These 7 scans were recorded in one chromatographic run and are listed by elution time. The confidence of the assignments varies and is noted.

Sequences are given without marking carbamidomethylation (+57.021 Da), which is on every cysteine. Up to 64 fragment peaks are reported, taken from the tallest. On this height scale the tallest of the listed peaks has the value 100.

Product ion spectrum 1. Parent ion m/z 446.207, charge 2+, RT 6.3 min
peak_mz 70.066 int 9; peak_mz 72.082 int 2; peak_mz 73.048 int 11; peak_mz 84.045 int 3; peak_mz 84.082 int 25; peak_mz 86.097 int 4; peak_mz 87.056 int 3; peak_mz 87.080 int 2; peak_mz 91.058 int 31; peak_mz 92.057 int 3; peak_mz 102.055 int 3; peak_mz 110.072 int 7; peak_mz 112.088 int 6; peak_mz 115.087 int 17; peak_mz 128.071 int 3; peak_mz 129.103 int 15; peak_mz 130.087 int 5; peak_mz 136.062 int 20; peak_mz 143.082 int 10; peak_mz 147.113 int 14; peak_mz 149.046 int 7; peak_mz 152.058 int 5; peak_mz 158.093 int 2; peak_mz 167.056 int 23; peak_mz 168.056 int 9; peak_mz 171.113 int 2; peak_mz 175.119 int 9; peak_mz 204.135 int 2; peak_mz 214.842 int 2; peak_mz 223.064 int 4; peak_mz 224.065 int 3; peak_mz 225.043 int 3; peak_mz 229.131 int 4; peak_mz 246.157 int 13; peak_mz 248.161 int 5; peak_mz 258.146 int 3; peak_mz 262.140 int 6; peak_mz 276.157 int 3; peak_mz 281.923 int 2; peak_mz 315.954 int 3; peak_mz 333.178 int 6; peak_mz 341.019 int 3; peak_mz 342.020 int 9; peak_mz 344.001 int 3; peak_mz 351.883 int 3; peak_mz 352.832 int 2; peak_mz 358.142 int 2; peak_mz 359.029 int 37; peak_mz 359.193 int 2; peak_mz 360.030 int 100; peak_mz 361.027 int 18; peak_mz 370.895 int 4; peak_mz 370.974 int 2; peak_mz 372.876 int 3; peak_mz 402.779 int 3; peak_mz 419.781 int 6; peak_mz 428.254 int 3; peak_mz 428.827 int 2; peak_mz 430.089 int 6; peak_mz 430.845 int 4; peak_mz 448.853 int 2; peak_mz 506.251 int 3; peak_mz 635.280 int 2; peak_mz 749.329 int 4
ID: AANEEETK (0.90)
Peak annotations: 84.082 (Imm-K-NH3), 115.087 (a2), 129.103 (y1-H2O), 147.113 (y1), 143.082 (b2), 248.161 (y2), 130.087 (y1-NH3), 749.329 (y6), 229.131 (a3), 87.056 (Imm-N), 102.055 (Imm-E), 84.045 (Imm-E-H2O), 506.251 (y4), 635.280 (y5), 359.193 (y3-H2O)

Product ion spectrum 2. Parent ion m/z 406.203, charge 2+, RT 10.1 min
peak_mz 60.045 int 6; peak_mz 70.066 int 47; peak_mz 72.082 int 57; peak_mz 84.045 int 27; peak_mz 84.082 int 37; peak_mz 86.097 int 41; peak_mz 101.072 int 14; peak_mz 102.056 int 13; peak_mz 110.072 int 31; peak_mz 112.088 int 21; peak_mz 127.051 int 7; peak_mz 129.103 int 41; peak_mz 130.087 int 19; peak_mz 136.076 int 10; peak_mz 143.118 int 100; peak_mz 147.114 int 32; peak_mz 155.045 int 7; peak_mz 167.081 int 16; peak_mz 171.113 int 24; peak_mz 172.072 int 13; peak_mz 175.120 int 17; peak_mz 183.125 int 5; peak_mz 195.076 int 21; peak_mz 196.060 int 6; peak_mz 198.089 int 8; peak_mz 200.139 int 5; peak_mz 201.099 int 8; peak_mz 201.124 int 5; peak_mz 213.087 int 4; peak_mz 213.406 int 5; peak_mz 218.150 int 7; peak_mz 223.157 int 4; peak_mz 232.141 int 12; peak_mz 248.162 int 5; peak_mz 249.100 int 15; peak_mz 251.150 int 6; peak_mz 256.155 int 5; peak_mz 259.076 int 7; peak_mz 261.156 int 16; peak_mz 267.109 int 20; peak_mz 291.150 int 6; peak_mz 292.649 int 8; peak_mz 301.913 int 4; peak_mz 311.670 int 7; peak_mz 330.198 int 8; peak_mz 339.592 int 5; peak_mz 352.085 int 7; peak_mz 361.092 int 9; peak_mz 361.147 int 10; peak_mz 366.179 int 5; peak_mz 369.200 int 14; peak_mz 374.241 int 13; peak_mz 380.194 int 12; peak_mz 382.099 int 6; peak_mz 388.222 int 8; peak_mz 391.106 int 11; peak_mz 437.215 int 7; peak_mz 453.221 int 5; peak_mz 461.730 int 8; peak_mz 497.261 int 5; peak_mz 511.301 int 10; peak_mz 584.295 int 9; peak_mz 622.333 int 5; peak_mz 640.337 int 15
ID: GNAYSTAK (0.90)
Peak annotations: 129.103 (y1-H2O), 84.082 (Imm-K-NH3), 147.114 (y1), 130.087 (y1-NH3), 640.337 (y6), 172.072 (b2), 136.076 (Imm-Y), 388.222 (y4-H2O), 218.150 (y2), 155.045 (b2-NH3), 60.045 (Imm-S), 201.124 (y2-NH3), 200.139 (y2-H2O)

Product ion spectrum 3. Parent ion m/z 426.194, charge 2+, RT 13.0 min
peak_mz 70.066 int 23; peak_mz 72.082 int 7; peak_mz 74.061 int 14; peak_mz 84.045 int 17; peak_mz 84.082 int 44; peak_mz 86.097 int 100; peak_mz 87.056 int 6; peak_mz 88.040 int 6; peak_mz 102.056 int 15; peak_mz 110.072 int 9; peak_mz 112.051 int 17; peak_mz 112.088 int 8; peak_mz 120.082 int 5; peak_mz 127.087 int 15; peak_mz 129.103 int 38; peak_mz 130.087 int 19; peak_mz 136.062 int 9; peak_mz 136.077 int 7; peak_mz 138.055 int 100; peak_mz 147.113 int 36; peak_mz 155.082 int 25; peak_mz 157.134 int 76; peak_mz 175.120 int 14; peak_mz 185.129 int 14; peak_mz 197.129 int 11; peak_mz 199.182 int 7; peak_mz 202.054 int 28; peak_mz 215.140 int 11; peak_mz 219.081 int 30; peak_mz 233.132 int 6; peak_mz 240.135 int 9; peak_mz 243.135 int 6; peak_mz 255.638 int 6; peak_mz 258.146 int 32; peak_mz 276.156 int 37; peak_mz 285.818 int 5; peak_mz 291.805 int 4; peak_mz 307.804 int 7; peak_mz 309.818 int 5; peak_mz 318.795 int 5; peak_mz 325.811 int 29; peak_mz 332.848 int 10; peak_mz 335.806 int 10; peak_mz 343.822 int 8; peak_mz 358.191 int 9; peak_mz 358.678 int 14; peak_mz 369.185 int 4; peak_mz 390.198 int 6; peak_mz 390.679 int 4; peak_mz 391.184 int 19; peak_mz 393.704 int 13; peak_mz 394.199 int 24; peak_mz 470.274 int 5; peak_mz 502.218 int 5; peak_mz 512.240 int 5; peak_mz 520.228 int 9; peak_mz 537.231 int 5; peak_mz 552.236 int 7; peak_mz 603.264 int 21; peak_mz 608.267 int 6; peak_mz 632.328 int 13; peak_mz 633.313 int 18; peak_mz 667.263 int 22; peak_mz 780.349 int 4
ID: ALDEM(ox)EK (0.99)
Peak annotations: 86.097 (Imm-L/I), 157.134 (a2), 84.082 (Imm-K-NH3), 129.103 (y1-H2O), 276.156 (y2), 147.113 (y1), 258.146 (y2-H2O), 394.199 (p-CH4SO^2+), 667.263 (y5), 603.264 (y5-CH4SO), 130.087 (y1-NH3), 84.045 (Imm-E-H2O), 102.056 (Imm-E), 358.678 (y6-CH4SO^2+), 185.129 (b2), 552.236 (y4), 88.040 (Imm-D), 512.240 (b5-CH4SO), 780.349 (y6), 390.679 (y6^2+)

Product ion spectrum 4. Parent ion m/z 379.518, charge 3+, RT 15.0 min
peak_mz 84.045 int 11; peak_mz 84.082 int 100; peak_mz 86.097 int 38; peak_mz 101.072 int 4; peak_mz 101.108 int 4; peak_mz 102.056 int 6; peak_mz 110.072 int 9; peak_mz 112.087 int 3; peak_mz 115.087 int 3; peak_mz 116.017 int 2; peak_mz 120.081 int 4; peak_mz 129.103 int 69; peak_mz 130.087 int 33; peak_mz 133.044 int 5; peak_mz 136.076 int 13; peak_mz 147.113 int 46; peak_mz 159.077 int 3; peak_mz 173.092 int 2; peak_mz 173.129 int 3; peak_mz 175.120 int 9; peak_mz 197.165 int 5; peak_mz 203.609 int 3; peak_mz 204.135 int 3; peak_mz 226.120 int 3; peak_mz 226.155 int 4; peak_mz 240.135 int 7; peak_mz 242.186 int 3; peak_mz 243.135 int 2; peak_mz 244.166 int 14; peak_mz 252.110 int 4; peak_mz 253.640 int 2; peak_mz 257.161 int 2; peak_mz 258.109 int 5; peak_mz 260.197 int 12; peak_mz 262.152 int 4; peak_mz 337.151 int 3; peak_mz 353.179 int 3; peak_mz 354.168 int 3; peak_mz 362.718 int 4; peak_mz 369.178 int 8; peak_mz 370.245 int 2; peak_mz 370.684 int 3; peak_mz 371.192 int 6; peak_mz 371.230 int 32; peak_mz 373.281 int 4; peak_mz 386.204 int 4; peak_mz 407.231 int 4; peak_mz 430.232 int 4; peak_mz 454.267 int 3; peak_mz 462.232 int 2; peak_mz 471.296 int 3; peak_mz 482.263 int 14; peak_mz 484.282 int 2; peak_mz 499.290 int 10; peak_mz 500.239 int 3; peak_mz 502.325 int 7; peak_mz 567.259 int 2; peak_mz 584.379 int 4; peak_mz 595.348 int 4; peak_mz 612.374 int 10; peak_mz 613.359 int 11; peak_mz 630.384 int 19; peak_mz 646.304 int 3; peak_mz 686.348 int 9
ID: ENKPTCYPK (0.98)
Peak annotations: 84.082 (Imm-K-NH3), 129.103 (y1-H2O), 147.113 (y1), 130.087 (y1-NH3), 244.166 (y2), 136.076 (Imm-Y), 84.045 (Imm-E-H2O), 102.056 (a1), 133.044 (Imm-C(cam)), 101.108 (Imm-K), 407.231 (y3), 226.155 (y2-H2O), 226.120 (b4-H2O^2+), 567.259 (y4)

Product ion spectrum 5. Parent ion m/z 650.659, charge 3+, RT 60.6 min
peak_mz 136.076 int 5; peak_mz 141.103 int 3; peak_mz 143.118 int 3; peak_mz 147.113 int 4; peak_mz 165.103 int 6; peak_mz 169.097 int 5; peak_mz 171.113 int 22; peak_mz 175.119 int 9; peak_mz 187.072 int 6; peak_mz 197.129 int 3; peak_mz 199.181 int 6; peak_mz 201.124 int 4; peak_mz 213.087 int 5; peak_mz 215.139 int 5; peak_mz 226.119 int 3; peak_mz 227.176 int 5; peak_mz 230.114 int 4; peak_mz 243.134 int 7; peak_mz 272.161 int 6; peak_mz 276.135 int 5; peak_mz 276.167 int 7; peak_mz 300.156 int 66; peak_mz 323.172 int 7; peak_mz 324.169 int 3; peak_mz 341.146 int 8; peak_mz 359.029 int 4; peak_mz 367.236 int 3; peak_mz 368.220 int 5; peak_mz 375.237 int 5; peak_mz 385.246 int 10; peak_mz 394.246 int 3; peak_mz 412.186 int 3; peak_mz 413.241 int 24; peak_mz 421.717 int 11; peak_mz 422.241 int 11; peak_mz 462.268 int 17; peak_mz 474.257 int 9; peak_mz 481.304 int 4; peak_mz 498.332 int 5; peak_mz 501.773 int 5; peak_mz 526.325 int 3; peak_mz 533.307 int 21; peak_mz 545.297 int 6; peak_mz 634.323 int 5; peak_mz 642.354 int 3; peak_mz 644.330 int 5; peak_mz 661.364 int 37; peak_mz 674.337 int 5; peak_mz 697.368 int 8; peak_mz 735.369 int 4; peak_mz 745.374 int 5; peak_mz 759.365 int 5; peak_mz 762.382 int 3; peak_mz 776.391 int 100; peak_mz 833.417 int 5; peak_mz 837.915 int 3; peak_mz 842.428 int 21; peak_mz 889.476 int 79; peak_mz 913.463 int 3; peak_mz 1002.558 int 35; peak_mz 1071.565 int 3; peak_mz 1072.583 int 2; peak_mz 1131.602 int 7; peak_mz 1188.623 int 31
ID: FQPPQVPDQAPAEAPTEK (0.90)
Peak annotations: 842.428 (y8), 421.717 (y8^2+), 474.257 (y4), 697.368 (b6), 545.297 (y5), 276.135 (b2), 745.374 (y7), 674.337 (y6), 147.113 (y1), 837.915 (y16^2+), 913.463 (y9)

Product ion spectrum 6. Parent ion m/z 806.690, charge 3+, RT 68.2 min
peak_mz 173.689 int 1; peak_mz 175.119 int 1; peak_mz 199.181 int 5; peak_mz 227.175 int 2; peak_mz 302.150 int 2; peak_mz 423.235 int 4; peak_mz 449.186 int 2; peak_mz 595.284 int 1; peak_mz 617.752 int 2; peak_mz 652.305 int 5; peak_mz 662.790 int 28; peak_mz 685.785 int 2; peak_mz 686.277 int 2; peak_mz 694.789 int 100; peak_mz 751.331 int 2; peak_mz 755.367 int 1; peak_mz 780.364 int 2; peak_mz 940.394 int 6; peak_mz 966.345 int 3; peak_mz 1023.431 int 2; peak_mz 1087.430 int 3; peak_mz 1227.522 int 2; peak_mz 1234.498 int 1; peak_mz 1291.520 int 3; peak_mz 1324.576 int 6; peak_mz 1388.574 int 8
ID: RQM(ox)SVPGIFNPHEIPEEM(ox)CD (0.60)
Peak annotations: 755.367 (b13^2+)

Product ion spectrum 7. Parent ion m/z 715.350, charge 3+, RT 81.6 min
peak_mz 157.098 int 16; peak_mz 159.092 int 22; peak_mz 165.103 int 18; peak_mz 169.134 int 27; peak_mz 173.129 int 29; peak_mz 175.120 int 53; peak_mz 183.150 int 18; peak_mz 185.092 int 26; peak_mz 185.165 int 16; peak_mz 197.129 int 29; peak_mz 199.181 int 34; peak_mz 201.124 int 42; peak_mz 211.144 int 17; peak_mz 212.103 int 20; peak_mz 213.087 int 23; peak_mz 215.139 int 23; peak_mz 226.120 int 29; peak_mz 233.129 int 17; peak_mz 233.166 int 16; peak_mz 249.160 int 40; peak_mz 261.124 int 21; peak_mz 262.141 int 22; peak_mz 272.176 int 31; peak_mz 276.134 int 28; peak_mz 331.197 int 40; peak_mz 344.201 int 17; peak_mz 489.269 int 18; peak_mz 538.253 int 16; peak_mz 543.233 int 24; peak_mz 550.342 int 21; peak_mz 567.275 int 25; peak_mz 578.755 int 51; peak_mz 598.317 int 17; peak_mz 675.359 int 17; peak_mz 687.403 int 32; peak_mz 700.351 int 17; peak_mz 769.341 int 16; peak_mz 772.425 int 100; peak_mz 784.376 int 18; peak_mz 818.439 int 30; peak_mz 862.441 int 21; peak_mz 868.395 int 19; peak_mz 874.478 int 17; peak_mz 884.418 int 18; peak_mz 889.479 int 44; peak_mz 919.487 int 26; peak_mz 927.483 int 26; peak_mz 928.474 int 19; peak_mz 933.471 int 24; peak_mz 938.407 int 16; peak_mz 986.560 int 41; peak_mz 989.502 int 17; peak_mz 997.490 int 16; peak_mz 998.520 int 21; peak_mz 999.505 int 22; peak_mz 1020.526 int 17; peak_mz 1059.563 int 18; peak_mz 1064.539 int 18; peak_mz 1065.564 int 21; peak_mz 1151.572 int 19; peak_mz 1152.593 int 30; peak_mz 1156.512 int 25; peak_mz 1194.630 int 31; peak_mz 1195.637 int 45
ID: DGHLDRDEFAVAMHLVYR (0.99)
Peak annotations: 175.120 (y1), 578.755 (b10^2+), 889.479 (y7), 687.403 (y5), 818.439 (y6), 1156.512 (b10), 543.233 (b9^2+), 550.342 (y4), 212.103 (b4^2+), 1059.563 (y9), 344.201 (y5^2+), 938.407 (b8)

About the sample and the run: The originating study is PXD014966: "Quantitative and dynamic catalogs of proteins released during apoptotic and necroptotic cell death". This one is from Homo sapiens. Experimental condition: time: 7 h; method: label-free. Digestion of the proteins employed trypsin. Which fragmentation method? HCD.